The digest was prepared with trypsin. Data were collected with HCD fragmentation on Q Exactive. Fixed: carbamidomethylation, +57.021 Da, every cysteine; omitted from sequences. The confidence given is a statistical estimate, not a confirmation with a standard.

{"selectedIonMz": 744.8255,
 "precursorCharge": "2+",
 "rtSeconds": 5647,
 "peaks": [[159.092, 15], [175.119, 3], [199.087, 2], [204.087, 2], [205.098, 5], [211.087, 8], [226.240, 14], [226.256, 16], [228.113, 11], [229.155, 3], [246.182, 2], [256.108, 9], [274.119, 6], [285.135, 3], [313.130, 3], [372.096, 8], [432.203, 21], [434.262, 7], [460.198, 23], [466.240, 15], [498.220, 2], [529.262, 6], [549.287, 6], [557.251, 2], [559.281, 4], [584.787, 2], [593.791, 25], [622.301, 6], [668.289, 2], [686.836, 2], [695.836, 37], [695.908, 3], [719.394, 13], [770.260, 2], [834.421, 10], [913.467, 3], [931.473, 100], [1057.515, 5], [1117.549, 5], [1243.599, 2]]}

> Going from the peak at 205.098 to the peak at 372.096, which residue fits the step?
Observed difference: 166.998. Matching residue: serine (S) with phosphorylation. Residue mass: 166.998.

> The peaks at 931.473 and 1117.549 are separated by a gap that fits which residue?
The distance between the peaks is 186.076, which fits the residue mass of tryptophan (W), 186.079.

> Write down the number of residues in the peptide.
Length: 13 residues.

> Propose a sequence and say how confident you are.
* FGS(+79.97)WPDGLDSTVK, 99%

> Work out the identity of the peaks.
246.182 is y2; 434.262 is y4; 549.287 is y5; 719.394 is y7; 834.421 is y8; 931.473 is y9; 466.240 is y9 2+; 1117.549 is y10; 559.281 is y10 2+; 205.098 is b2; 372.096 is b3; 770.260 is b6; 229.155 is y2-NH3; 913.467 is y9-H2O; 593.791 is y11-H3PO4 2+; 1243.599 is y12-H3PO4; 622.301 is y12-H3PO4 2+; 274.119 is b3-H3PO4; 460.198 is b4-H3PO4; 557.251 is b5-H3PO4; 695.836 is prec-H3PO4 2+; 498.220 is int. PDGLD; 159.092 is Imm-W

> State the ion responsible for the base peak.
Ion: y9. m/z: 931.473. Corresponds to the last 9 residues (PDGLDSTVK), charge 1+.